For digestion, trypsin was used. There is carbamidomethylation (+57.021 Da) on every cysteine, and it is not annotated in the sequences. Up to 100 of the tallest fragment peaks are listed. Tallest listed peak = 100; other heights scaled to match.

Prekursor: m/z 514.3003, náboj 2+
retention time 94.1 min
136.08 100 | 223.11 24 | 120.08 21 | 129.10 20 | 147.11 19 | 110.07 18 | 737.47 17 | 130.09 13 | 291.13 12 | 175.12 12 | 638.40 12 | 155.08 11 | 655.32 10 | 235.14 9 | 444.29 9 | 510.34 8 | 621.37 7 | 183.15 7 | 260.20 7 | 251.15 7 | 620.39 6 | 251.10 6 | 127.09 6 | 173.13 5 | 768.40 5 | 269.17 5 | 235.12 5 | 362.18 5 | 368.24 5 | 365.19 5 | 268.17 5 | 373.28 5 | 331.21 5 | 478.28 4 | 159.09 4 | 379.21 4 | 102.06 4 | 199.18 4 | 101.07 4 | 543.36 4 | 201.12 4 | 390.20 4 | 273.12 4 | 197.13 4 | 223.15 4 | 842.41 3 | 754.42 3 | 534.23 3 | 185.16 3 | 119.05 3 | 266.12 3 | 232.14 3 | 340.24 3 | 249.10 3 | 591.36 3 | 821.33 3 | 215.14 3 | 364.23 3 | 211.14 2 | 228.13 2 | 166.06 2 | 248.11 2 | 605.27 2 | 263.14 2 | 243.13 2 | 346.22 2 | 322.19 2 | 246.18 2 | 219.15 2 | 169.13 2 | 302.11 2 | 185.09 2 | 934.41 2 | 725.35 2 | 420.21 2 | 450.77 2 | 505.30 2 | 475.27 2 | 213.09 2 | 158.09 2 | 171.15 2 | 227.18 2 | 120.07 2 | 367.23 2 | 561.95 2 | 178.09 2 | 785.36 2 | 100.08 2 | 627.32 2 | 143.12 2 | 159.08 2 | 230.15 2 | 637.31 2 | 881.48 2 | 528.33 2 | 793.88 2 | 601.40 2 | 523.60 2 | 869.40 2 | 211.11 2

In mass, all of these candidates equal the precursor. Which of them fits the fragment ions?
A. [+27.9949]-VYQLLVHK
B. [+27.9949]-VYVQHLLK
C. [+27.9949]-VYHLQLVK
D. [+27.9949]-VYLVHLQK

[+27.9949]-VYVQHLLK, labeled B.

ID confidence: very likely
Fragment ions: 147.11 y1; 260.20 y2; 373.28 y3; 510.34 y4; 638.40 y5; 737.47 y6; 450.77 y7(2+); 291.13 b2; 390.20 b3; 655.32 b5; 768.40 b6; 129.10 y1-H2O; 130.09 y1-NH3; 621.37 y5-NH3; 273.12 b2-H2O; 637.31 b5-H2O; 100.08 a1; 263.14 a2; 627.32 a5; 505.30 precursor-H2O(2+); 199.18 internal-LL-CO; 223.15 internal-HL-CO; 227.18 internal-LL; 228.13 internal-VQ; 251.15 internal-HL; 266.12 internal-QH; 364.23 internal-HLL; 365.19 internal-VQH; 379.21 internal-QHL; 101.07 immonium Q; 110.07 immonium H; 136.08 immonium Y